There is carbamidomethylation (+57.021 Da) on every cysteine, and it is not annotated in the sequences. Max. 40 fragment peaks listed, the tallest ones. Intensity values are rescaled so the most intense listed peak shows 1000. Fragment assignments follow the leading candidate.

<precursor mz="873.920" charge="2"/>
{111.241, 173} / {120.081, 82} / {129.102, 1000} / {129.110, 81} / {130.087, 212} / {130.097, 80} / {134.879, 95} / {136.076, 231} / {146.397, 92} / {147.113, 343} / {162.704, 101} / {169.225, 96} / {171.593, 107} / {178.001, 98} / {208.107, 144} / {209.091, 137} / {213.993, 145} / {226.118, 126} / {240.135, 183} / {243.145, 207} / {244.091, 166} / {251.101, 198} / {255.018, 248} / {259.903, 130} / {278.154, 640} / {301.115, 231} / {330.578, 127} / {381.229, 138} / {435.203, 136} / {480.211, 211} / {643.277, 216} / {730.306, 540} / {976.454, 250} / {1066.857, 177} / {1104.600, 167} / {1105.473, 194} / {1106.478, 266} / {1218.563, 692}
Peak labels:
ion	m/z
y1 +K	147.113
y2 +M	278.154
y4 +SD	480.211
y5 +Y	643.277
y6 +S	730.306
y8 +FV	976.454
y9 +E	1105.473
y10 +I	1218.563
b2 +KN	243.145
y1-H2O	129.102
y1-NH3	130.087
b2-NH3	226.118
internal-NE	244.091
internal-SY	251.101
internal-NEG	301.115
F immonium	120.081
Y immonium	136.076
y9 iso1	1106.478
Sequences that fit:
  KNEGVIEFVSYSDMK with an M+1 precursor | 0.85
  something else | 0.15
Modified residues: none
Elemental formula: C77H120N18O26S
Monoisotopic mass: 1744.8342 Da
Matched intensity: 69%
Protein match: Serine/arginine-rich splicing factor 4 (SRSF4, Q08170)
Location: 140-154
Taxon: Homo sapiens
Neutral mass: 1745.825 Da (M+1 peak)

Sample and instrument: Source organism: Homo sapiens. The peptides come from proteins digested with trypsin. These are HCD spectra.